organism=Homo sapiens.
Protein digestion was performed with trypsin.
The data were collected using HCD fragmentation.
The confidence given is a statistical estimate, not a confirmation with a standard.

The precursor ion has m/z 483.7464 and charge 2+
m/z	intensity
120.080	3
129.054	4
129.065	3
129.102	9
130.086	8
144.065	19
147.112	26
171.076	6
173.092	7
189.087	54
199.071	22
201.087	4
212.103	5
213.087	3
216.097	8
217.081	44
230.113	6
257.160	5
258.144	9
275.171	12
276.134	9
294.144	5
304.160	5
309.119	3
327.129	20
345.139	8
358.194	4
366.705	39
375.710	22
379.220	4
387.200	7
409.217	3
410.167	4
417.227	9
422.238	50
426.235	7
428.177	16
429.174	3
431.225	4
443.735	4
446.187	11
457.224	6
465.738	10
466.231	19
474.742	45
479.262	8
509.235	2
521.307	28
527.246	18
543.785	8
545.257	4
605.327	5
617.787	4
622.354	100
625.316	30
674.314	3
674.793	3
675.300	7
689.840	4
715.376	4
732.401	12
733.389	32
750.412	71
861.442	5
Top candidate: DTQTVFQK
Confidence: 0.99
Molecular formula: C42H67N11O15; Calculated mass: 965.4818 Da; Error: -3.7 ppm; Bonds covered: 7 of 7
Peak assignments:
mz,ion
120.08,immonium F
129.10,y(1)-H2O
130.09,y(1)-NH3
147.11,y(1)
189.09,a(2)
199.07,b(2)-H2O
212.10,int(TQ-H2O)
217.08,b(2)
230.11,int(TQ)
257.16,y(2)-H2O
258.14,y(2)-NH3
275.17,y(2)
276.13,int(FQ)
327.13,b(3)-H2O
345.14,b(3)
366.71,y(6)-H2O++
375.71,y(6)++
417.23,y(7)-H2O++
422.24,y(3)
426.24,y(7)++
428.18,b(4)-H2O
446.19,b(4)
474.74,prec-H2O++
521.31,y(4)
527.25,b(5)-H2O
545.26,b(5)
605.33,y(5)-NH3
622.35,y(5)
674.31,b(6)-H2O
675.30,b(6)-NH3
732.40,y(6)-H2O
733.39,y(6)-NH3
750.41,y(6)